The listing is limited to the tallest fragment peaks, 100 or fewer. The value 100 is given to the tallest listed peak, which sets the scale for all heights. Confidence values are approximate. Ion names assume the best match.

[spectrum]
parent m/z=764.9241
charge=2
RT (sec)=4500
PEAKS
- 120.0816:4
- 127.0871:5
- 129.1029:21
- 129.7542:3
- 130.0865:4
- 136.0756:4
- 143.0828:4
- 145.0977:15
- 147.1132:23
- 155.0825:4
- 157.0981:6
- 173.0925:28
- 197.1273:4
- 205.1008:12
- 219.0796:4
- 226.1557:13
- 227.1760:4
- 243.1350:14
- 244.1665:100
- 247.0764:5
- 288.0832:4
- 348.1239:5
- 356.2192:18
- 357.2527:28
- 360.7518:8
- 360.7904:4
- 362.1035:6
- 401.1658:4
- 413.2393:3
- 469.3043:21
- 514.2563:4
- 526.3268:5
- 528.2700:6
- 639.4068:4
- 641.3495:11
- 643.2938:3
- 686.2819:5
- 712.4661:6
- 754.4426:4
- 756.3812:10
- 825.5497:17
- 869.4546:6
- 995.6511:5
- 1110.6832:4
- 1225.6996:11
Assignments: y1 +K at 147.1132; y2 +P at 244.1665; y3 +I at 357.2527; y6 +EII at 712.4661; y7 +L at 825.5497; y9 +GL at 995.6511; y10 +D at 1110.6832; y11 +D at 1225.6996; b2 +AT at 173.0925; y1-H2O at 129.1029; y1-NH3 at 130.0865; y2-H2O at 226.1557; b2-H2O at 155.0825; b7-H2O at 686.2819; a2 at 145.0977; int MD-CO at 219.0796; int LL at 227.1760; int LE at 243.1350; int MD at 247.0764; int DDG at 288.0832; int TMD at 348.1239; int LLE at 356.2192; int MDD at 362.1035; int DDGL at 401.1658; int GLLE at 413.2393; int LLEI at 469.3043
Peptide matches: {"ATMDDGLLEIIIPK": "99%"}
Elemental formula: C68H117N15O22S | Explained intensity: 78% | Bond coverage: 9 of 13 | Protein match: Small heat shock protein hspK (hspK, Q86H60) | Position in protein: 150-163 | Protein's organism: Dictyostelium discoideum | Measured neutral mass: 1527.834 Da

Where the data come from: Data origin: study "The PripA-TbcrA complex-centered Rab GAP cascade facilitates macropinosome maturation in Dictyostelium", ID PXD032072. Organism of origin: Dictyostelium discoideum. Enzymatic digestion was performed using trypsin. MS instrument: Q Exactive | fragmentation: HCD.